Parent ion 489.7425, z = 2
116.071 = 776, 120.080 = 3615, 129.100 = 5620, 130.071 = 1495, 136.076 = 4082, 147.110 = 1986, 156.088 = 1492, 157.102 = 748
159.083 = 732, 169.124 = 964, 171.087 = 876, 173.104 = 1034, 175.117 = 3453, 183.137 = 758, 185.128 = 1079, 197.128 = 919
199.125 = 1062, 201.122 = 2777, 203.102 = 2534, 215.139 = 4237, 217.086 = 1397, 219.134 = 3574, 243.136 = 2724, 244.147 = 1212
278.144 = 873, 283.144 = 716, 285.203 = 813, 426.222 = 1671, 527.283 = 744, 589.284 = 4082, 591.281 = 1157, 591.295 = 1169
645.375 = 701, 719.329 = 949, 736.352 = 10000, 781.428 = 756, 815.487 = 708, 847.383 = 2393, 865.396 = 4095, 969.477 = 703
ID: LEFYNHR (very strong, 99%)
Calculated monoisotopic mass: 977.4719 Da | Explained intensity: 51% | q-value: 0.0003 | Observed mass: 977.470 Da
Peak annotations: 120.080 [F immonium], 136.076 [Y immonium], 175.117 [y1], 215.139 [a2], 243.136 [b2], 426.222 [y3], 589.284 [y4], 719.329 [y5-NH3], 736.352 [y5], 847.383 [y6-H2O], 865.396 [y6]

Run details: Proteolysis: trypsin.